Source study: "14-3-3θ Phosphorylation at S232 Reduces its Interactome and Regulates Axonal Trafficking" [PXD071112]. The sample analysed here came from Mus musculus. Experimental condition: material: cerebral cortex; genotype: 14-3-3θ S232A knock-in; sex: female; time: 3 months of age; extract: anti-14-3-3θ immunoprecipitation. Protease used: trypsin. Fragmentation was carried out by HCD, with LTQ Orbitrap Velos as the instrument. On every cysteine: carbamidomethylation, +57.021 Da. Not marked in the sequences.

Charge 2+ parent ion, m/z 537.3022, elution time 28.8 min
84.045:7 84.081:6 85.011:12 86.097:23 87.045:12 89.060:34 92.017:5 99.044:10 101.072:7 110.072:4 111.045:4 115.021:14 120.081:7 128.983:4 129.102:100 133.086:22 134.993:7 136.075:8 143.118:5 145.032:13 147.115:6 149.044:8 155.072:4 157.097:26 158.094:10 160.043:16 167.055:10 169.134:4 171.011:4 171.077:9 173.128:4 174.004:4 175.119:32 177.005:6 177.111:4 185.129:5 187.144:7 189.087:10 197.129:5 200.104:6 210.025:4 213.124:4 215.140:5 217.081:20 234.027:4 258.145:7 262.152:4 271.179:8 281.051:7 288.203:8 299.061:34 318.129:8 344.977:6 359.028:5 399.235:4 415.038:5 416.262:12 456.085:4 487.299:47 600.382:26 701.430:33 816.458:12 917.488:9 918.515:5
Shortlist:
  GVTDTLAQIR (firm)
PTMs: none; Molecular formula: C45H80N14O16; Intensity explained: 56%; Taxon: Mus musculus; Precursor neutral mass: 1072.590 Da; Order not shown by the fragments: G1-V2
Assignments: a2 at 129.102 | y4 at 487.299 | y6 at 701.430 | y1 at 175.119 | b2 at 157.097 | y5 at 600.382 | immonium L/I at 86.097 | internal-TD at 217.081 | y7 at 816.458 | y3 at 416.262 | y1-NH3 at 158.094 | internal-TD-CO at 189.087 | y2 at 288.203 | internal-TDT at 318.129 | y2-NH3 at 271.179 | immonium Q at 101.072 | b3 at 258.145 | immonium Q-NH3 at 84.045 | internal-TL-CO at 187.144 | internal-AQ at 200.104 | internal-LA at 185.129 | internal-TL-H2O at 197.129 | internal-TL at 215.140 | y3-NH3 at 399.235